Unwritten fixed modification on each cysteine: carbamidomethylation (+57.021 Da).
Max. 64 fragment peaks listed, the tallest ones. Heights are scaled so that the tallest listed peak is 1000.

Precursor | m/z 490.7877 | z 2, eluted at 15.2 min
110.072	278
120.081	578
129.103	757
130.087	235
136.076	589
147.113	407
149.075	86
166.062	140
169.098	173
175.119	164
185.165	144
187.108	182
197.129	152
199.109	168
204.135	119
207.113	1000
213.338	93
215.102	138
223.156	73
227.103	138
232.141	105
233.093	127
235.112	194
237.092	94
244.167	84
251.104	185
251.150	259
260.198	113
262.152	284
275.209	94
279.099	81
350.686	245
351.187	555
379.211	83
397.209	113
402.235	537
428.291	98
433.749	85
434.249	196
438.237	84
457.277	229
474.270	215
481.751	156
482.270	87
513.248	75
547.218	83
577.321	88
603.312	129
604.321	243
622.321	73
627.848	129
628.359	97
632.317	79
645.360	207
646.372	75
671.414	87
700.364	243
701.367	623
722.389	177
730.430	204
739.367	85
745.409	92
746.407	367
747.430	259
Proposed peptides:
  LHFHSLVK | 95%
PTMs: none
Chemical formula: C47H73N13O10
Theoretical neutral mass: 979.5603 Da
Explained intensity: 24%
Protein match: Nucleolar protein 56 (nop56, Q6DRE5)
Residues: 128-135
Peaks accounted for:
110.072	imm(H)
120.081	imm(F)
129.103	y1-H2O
130.087	y1-NH3
147.113	y1
223.156	a2
251.150	b2
428.291	y4-H2O
434.249	y7 2+
482.270	parent-NH3 2+
622.321	b5
730.430	y6

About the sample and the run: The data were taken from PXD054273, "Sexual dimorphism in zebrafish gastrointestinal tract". This sample is of Danio rerio origin. Sample conditions: material: gastrointestinal tract. Cleavage enzyme: trypsin. Instrument and fragmentation method: Q Exactive HF, HCD.